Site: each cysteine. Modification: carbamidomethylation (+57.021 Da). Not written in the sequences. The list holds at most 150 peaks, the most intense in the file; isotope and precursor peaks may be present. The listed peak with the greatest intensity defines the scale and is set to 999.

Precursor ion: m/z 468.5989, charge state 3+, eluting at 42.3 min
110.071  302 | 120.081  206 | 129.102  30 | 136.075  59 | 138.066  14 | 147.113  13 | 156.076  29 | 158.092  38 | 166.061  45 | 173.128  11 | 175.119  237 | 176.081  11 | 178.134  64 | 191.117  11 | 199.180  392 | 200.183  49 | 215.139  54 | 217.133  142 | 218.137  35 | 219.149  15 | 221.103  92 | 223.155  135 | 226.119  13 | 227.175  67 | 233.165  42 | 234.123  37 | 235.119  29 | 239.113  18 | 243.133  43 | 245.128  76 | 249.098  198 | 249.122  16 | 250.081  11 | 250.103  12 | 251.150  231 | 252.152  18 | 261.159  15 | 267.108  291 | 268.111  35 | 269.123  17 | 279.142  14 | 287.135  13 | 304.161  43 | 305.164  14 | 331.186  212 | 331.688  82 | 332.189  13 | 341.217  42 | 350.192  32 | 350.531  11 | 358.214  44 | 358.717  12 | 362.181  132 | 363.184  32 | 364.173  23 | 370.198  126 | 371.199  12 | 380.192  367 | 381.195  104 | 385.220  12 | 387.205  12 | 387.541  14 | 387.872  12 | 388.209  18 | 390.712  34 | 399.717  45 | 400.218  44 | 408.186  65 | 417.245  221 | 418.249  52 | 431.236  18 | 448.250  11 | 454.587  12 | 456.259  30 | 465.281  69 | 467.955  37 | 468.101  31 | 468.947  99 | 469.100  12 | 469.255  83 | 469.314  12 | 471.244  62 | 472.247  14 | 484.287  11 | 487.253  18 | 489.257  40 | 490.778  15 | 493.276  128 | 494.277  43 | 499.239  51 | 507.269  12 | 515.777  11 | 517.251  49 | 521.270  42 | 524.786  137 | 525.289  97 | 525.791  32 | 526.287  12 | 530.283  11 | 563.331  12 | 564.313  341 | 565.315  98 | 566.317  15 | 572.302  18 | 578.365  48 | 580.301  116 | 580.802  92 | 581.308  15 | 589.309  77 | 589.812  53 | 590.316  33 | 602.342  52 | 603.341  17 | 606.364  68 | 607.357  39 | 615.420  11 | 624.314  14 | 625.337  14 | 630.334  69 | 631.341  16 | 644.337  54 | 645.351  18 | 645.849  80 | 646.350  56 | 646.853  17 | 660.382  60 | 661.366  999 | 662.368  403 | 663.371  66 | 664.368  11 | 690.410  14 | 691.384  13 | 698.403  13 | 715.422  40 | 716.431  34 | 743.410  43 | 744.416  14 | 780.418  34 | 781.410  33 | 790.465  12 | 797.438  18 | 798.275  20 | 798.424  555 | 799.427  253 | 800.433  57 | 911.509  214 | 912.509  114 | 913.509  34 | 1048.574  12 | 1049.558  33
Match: LLEHLHPFLQ(deam)R
ID confidence: 0.99
Calculated mass: 1402.7721 Da
Share of listed intensity explained: 80%
Backbone bonds with an ion: 10 of 10
Protein match: Beta-1,4-galactosyltransferase 4 (B4GALT4, O60513)
Position in protein: 140-150
Organism: Homo sapiens
Residues the ladder does not order: none
Labelled peaks: 110.071 = immonium H | 120.081 = immonium F | 158.092 = y1-17 | 175.119 = y1 | 199.180 = a2 | 200.183 = a2 13C | 215.139 = internal LE-28 | 217.133 = internal PF-28 | 218.137 = internal PF-28 13C | 223.155 = internal HL-28 | 227.175 = b2 | 233.165 = internal FL-28 | 235.119 = internal HP | 239.113 = internal EH-28 | 243.133 = internal LE | 245.128 = internal PF | 249.098 = internal EH-18 | 250.103 = internal EH-18 13C | 251.150 = internal HL | 252.152 = internal HL 13C | 261.159 = internal FL | 267.108 = internal EH | 268.111 = internal EH 13C | 287.135 = y2-17 | 304.161 = y2 | 305.164 = y2 13C | 331.186 = y5^2+ | 331.688 = y5^2+ 13C | 332.189 = y5^2+ 13C2 | 350.192 = y8^3+ | 358.214 = internal PFL | 362.181 = internal LEH-18 | 363.184 = internal LEH-18 13C | 380.192 = internal LEH | 381.195 = internal LEH 13C | 388.209 = internal HLH | 399.717 = y6^2+ | 400.218 = y6^2+ 13C | 417.245 = y3 | 418.249 = y3 13C | 456.259 = y7^2+ | 465.281 = a4 | 487.253 = internal PFLQ(deam) | 493.276 = b4 | 494.277 = b4 13C | 517.251 = internal EHLH | 524.786 = y8^2+ | 525.289 = y8^2+ 13C | 525.791 = y8^2+ 13C2 | 564.313 = y4 | 565.315 = y4 13C | 566.317 = y4 13C2 | 578.365 = a5 | 580.301 = y9-18^2+ | 580.802 = y9-18^2+ 13C | 581.308 = y9-18^2+ 13C2 | 589.309 = y9^2+ | 589.812 = y9^2+ 13C | 590.316 = y9^2+ 13C2 | 606.364 = b5 | 644.337 = y5-17 | 645.849 = y10^2+ | 646.350 = y10^2+ 13C | 646.853 = y10^2+ 13C2 | 661.366 = y5 | 662.368 = y5 13C | 663.371 = y5 13C2 | 664.368 = y5 13C3 | 798.424 = y6 | 799.427 = y6 13C | 800.433 = y6 13C2 | 911.509 = y7 | 912.509 = y7 13C | 913.509 = y7 13C2 | 1048.574 = y8

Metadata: The sample material stems from Homo sapiens. Method used for fragmentation: HCD.